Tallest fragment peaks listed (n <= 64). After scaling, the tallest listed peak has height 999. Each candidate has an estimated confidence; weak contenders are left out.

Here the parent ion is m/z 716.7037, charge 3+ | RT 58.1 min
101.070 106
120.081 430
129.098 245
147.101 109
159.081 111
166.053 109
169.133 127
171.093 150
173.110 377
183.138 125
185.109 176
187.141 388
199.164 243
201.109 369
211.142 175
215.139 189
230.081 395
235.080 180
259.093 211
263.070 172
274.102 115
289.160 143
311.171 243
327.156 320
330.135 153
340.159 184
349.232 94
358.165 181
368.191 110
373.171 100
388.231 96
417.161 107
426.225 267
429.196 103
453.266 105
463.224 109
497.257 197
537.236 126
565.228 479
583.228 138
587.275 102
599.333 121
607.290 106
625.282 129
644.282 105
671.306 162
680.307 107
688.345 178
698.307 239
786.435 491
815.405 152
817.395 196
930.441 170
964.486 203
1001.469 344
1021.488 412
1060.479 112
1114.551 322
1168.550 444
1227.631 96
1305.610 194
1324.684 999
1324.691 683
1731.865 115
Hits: {"DGGLGPVDIPLIADTN(deam)HSLSR": "high, 85%", "anything else": "very low, 15%"}
Calculated mass: 2147.0859 Da
Bonds covered: 8 of 20
Observed mass: 2147.089 Da
Residues the ladder does not order: D1-G3, L4-I9, T15-N16, H17-R21
Interpreted peaks:
599.333  y5
815.405  y7
930.441  y8
1001.469  y9
1114.551  y10
1227.631  y11
1324.684  y12
230.081  b3
1731.865  y16-NH3

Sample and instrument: Protease: trypsin.